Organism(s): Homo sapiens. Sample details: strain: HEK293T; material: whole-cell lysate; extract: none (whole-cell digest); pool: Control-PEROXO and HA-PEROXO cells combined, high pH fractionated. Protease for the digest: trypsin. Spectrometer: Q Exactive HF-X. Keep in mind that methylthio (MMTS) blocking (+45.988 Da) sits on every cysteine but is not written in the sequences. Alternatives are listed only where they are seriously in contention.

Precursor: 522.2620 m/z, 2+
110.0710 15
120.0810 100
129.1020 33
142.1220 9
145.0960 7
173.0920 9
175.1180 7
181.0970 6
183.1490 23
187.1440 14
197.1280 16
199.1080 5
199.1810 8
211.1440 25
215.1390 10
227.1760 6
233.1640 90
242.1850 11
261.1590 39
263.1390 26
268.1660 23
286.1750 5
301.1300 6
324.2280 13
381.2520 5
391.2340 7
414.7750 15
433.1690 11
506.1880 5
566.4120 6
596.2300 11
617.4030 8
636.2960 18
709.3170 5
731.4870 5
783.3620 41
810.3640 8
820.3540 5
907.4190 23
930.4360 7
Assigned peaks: 175.1180 [y1 +R], 636.2960 [y5], 783.3620 [y6 +F], 930.4360 [y7 +F], 261.1590 [b2 +LF], 506.1880 [y4-NH3], 233.1640 [a2], 120.0810 [F immonium]
Putative peptide: LFFIQACR (highly likely)
PTMs: only the fixed ones
Calculated monoisotopic mass: 1042.5092 Da
Error: +0.2 ppm
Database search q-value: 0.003
Residues the ladder does not order: I4-C7